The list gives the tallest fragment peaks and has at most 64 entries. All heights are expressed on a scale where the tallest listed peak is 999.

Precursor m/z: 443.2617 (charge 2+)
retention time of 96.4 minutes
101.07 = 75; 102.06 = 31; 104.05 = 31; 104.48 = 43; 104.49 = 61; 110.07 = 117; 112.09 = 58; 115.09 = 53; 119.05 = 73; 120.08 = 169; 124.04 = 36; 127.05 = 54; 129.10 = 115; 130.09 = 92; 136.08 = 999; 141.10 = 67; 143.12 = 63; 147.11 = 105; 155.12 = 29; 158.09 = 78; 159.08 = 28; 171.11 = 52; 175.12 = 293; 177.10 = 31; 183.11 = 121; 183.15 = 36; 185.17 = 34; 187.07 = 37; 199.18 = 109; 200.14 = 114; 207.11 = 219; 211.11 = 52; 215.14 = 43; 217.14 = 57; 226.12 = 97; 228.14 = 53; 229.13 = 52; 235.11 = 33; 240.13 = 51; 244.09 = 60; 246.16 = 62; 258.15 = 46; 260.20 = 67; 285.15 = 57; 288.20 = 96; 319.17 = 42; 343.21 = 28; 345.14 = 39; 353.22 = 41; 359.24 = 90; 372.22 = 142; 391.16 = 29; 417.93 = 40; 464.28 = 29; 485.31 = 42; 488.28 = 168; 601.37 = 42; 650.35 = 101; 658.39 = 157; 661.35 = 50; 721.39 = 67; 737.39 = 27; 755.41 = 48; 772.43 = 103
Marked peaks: {"175.12": "y1", "246.16": "y2", "359.24": "y3", "488.28": "y4", "601.37": "y5", "658.39": "y6", "772.43": "y7", "228.14": "b2", "285.15": "b3", "158.09": "y1-NH3", "229.13": "y2-NH3", "755.41": "y7-NH3", "211.11": "b2-NH3", "200.14": "a2", "102.06": "Imm-E", "112.09": "Imm-R-NH3"}
Proposed peptide: LNGIEIAR
Estimated probability: 0.99
Runners-up: -
Monoisotopic mass: 884.5080 Da; Precursor mass error: +1.0 ppm; Observed mass: 884.509 Da

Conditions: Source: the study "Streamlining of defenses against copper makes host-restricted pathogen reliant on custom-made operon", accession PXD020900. This one is from Bordetella bronchiseptica. Sample conditions: material: cells; medium: Stainer-Scholte medium. Proteolytic enzyme: trypsin. The mass spectrometer used for acquisition was Q Exactive.